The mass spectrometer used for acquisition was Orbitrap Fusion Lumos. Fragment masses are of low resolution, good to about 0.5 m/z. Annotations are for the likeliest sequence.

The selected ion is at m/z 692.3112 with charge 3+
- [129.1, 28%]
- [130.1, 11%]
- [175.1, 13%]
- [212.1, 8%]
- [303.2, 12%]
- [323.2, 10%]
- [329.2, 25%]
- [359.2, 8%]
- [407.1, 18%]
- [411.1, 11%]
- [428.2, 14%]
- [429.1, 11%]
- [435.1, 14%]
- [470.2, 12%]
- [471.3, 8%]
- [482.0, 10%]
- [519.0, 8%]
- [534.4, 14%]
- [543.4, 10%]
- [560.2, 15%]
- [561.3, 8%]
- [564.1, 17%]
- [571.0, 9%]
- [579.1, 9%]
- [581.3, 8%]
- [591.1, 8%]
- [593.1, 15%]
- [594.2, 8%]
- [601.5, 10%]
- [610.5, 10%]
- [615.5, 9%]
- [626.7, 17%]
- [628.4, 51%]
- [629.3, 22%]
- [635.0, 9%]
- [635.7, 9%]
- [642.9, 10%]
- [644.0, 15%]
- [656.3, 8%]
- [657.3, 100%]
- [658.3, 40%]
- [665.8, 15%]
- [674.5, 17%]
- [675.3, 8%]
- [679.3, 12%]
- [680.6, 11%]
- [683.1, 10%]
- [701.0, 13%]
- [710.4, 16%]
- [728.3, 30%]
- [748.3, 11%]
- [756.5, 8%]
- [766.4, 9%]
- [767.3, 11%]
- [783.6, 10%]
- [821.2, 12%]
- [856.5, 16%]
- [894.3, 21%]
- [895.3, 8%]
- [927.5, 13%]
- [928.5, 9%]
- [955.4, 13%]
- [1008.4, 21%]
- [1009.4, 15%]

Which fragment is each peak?
* 175.1 = y1
* 303.2 = y2
* 560.2 = y5
* 657.3 = y6
* 329.2 = y6(2+)
* 728.3 = y7
* 856.5 = y8
* 534.4 = y10(2+)
* 756.5 = y14(2+)
* 435.1 = b4
* 564.1 = b5
* 679.3 = b6
* 766.4 = b7
* 894.3 = b8
* 1008.4 = b9
* 610.5 = b11(2+)
* 674.5 = b12(2+)
* 628.4 = b18-H2O(3+)
* 407.1 = a4
* 658.3 = y6 13C
* 895.3 = b8 13C
* 1009.4 = b9 13C

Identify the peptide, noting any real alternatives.
1. [Gln->pyro-Glu]-QEGHEDSQNPNKAPGAEQR (99%)

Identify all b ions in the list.
b4, b5, b6, b7, b8, b9, b11 and b12.

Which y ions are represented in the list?
y1, y2, y5, y6, y7, y8, y10 and y14.